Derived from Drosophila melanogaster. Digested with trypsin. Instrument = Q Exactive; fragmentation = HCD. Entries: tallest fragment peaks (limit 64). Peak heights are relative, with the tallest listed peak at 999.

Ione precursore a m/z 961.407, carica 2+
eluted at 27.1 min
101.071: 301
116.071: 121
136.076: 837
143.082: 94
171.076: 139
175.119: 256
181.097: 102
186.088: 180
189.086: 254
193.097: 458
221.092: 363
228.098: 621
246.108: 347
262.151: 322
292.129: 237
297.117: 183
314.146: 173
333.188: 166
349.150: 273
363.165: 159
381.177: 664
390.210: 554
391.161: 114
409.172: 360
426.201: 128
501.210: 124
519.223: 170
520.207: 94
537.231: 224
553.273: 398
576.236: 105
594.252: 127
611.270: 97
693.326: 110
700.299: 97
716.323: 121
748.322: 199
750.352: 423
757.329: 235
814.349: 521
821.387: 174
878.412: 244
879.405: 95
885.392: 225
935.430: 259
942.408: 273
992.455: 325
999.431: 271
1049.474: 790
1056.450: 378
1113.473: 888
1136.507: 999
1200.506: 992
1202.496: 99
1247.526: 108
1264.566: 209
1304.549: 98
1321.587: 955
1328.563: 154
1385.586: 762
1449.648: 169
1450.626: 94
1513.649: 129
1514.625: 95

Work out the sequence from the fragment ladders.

Neutral precursor mass: 1920.799 Da, from m/z 961.407 at charge 2+.

y ladder, starting at 19.018 for water plus a proton, read from the C-terminus:
y1 175.119: +156.101 = R
y2 262.151: +87.032 = S
y3 333.188: +71.037 = A
y4 390.210: +57.022 = G
y5 553.273: +163.063 = Y
y7 757.329: +204.056 = a gap, perhaps C + T, or G + M(+15.99)
y8 814.349: +57.020 = G
y9 885.392: +71.043 = A
y10 942.408: +57.016 = G
y11 999.431: +57.023 = G
y12 1056.450: +57.019 = G
y13 1113.473: +57.023 = G
y14 1200.506: +87.033 = S
y15 1328.563: +128.057 = Q
y16 1385.586: +57.023 = G
y17 1513.649: +128.063 = Q
Final y -> MH+: 408.16 = a stretch that the mass alone does not identify

b series | from N-terminus | start H+ (1.007):
b2 189.086: +188.079 = a gap, perhaps G + M, or S + T
b3 246.108: +57.022 = G
b4 409.172: +163.064 = Y
b5 537.231: +128.059 = Q
b6 594.252: +57.021 = G

These steps get as far as <gap 188.079>GYQGQSGGGGAG<gap 204.056>YGASR, leaving the gaps open.

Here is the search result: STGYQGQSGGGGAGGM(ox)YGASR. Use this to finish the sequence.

- ST: calculated 188.080, observed 188.079
- GM(ox): calculated 204.057, observed 204.056
Total: 1920.802 Da calculated, 1920.799 Da from the precursor.

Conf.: 99%
Peak identities: 1136.507 y14-CH4SO, 1200.506 y14, 1321.587 y16-CH4SO, 1113.473 y13, 136.076 Imm-Y, 1049.474 y13-CH4SO, 1385.586 y16, 381.177 a4, 228.098 b3-H2O, 390.210 y4, 814.349 y8, 193.097 internal GY-CO, 750.352 y8-CH4SO, 553.273 y5, 1056.450 y12, 221.092 internal GY, 409.172 b4, 246.108 b3, 992.455 y12-CH4SO, 262.151 y2, 101.071 Imm-Q, 349.150 internal GYQ, 942.408 y10, 999.431 y11, 935.430 y11-CH4SO, 175.119 y1, 189.086 b2, 878.412 y10-CH4SO, 292.129 internal YQ, 757.329 y7, 885.392 y9, 537.231 b5, 1264.566 y15-CH4SO, 748.322 y17-H2O^2, 186.088 internal QG, 821.387 y9-CH4SO, 314.146 internal QGQ, 519.223 b5-H2O, 1449.648 y17-CH4SO, 333.188 y3, 1328.563 y15, 171.076 b2-H2O, 1513.649 y17, 594.252 b6, 391.161 b4-H2O, 576.236 b6-H2O, 520.207 b5-NH3